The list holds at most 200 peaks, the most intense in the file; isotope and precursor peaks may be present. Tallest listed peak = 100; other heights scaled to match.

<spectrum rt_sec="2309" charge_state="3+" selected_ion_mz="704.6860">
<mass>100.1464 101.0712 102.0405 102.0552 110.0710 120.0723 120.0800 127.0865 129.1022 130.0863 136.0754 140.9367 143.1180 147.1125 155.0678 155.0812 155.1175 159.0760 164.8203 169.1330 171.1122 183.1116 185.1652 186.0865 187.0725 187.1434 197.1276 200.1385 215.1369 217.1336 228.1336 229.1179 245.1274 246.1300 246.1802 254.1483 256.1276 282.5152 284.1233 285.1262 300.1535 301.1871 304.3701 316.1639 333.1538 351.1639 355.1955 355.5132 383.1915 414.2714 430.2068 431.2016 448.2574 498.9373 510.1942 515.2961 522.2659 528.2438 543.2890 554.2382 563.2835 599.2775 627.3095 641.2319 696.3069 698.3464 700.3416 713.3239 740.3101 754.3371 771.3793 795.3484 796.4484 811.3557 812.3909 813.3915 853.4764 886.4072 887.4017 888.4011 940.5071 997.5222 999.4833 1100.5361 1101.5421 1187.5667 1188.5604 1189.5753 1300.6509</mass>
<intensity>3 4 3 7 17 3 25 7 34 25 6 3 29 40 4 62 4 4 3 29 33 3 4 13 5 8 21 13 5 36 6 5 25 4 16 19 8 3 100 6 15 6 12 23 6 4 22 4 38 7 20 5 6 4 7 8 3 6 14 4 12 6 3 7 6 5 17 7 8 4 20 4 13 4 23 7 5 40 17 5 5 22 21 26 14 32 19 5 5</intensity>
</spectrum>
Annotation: {"147.1125": "y1+", "246.1802": "y2+", "448.2574": "y4+", "563.2835": "y5+", "700.3416": "y6+", "771.3793": "y7+", "886.4072": "y8+", "999.4833": "y9+", "1100.5361": "y10+", "1187.5667": "y11+", "1300.6509": "y12+", "197.1276": "b2+", "254.1483": "b3+", "383.1915": "b4+", "627.3095": "b6+", "698.3464": "b7+", "812.3909": "b8+", "129.1022": "y1-H2O+", "130.0863": "y1-NH3+", "169.1330": "a2+", "355.1955": "a4+", "284.1233": "internal-PGE", "300.1535": "internal-LDA", "316.1639": "internal-PFA", "333.1538": "internal-FAN", "430.2068": "internal-PFAN", "528.2438": "internal-PGEPF", "543.2890": "internal-PFANL", "599.2775": "internal-PGEPFA", "102.0552": "imm. E", "110.0710": "imm. H", "120.0800": "imm. F", "285.1262": "internal-PGE M+1", "813.3915": "b8+ M+1", "1101.5421": "y10+ M+1", "1188.5604": "y11+ M+1"}
Suggested sequence: VPGEPFANLSTLDAHDAMVK, 99%
Modifications: none; Monoisotopic mass: 2111.0357 Da; Mass error: +0.2 ppm; Bonds covered: 16 of 19

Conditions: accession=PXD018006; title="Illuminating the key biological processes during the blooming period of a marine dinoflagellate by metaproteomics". Biological source: Prorocentrum donghaiense. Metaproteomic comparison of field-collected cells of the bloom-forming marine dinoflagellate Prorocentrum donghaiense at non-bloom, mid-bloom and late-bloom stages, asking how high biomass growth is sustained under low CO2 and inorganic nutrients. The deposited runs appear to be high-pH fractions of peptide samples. Digest: trypsin. Note that the data were acquired on Q Exactive HF with HCD fragmentation.